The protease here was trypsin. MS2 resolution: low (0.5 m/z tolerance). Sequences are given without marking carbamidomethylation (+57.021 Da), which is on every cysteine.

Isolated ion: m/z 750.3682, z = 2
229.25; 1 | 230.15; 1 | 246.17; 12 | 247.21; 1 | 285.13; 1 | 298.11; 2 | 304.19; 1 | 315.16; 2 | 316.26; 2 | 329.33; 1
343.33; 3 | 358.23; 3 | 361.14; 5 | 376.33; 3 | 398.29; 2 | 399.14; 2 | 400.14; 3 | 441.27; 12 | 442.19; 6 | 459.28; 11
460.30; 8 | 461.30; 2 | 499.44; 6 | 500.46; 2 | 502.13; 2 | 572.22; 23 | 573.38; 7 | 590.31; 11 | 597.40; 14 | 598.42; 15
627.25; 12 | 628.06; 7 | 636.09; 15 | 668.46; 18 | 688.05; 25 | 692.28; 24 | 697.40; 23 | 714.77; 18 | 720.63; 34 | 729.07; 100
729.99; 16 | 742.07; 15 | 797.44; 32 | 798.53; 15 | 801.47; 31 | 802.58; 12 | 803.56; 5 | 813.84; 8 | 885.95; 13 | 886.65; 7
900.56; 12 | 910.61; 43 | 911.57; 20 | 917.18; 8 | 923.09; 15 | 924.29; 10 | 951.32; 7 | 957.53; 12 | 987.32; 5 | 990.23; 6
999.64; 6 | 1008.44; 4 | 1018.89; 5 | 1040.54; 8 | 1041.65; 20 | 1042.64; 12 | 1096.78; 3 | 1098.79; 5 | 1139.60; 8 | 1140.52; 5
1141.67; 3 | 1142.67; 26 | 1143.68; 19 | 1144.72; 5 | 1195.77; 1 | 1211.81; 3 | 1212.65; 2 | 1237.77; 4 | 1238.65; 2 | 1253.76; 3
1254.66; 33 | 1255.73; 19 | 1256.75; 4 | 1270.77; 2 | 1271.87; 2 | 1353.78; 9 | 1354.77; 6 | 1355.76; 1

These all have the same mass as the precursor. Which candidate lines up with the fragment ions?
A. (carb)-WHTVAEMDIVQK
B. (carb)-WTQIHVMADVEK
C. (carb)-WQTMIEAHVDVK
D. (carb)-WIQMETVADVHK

Answer: C
Matching b and y ions: 4 for A, 8 for B, 22 for C and 6 for D.

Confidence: strong
Matched peaks:
y2: 246.17
y3: 361.14
y5: 597.40
y6: 668.46
y7: 797.44
y8: 910.61
y9: 1041.65
y10: 1142.67
y11: 1270.77
y11++: 636.09
b2: 358.23
b3: 459.28
b4: 590.31
b8: 1040.54
b9: 1139.60
b10: 1254.66
b11: 1353.78
y2-NH3: 229.25
y3-H2O: 343.33
y11-NH3: 1253.76
b3-H2O: 441.27
b4-H2O or y10++: 572.22
y7 13C: 798.53
y8 13C: 911.57
y9 13C: 1042.64
b9 13C: 1140.52
y10 13C: 1143.68
b10 13C: 1255.73
y11 13C: 1271.87
b11 13C: 1354.77